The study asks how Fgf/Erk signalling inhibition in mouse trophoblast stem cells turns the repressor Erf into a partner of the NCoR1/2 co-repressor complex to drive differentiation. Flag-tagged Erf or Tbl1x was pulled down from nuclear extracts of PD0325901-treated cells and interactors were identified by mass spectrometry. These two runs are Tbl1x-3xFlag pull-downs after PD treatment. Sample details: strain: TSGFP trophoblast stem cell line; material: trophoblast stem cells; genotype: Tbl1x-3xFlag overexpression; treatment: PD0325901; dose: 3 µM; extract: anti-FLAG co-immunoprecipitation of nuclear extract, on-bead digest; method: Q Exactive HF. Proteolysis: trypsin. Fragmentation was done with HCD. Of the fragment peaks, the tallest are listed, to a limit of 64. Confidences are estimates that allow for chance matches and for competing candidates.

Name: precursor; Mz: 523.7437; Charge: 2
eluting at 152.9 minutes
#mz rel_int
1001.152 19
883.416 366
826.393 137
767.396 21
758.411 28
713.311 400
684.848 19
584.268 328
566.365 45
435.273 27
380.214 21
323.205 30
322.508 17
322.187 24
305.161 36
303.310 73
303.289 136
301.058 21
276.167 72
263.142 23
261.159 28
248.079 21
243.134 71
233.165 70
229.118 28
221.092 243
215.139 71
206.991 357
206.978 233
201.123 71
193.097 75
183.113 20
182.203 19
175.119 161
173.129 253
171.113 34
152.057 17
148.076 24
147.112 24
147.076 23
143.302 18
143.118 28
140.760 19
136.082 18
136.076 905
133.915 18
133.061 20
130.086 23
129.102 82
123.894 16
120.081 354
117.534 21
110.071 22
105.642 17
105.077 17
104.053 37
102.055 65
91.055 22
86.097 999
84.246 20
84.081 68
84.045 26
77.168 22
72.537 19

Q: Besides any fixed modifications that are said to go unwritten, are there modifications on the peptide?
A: Yes, the following: methylthio (MMTS) blocking on C5.

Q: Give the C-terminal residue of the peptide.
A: The residue is arginine (R).

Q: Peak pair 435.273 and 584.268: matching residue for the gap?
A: For a gap of 148.995, the match is cysteine (C) with methylthio (MMTS) blocking, with residue mass 148.997.

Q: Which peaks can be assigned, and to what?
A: y1+ +R 175.119, y2+ +F 322.187, y3+ +L 435.273, y4+ +C(+45.99) 584.268, y5+ +E 713.311, y6+ +L 826.393, y7+ +G 883.416, b2+ +YG 221.092, y2-NH3+ 305.161, a2+ 193.097, int GL-CO 143.118, int GL 171.113, int LE-CO 215.139, int LF-CO 233.165, int LE 243.134, int LF 261.159, imm E-H2O 84.045, imm L/I 86.097, imm E 102.055, imm F 120.081, imm Y 136.076

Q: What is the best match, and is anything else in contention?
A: YGLEC(+45.99)LFR
Reliability: high, 99%
Other candidates: none close

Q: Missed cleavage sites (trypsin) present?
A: Count: 0.

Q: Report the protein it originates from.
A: La-related protein 1 (Larp1, Q6ZQ58), residues 926 to 933 (other genes whose proteins hold it: 1).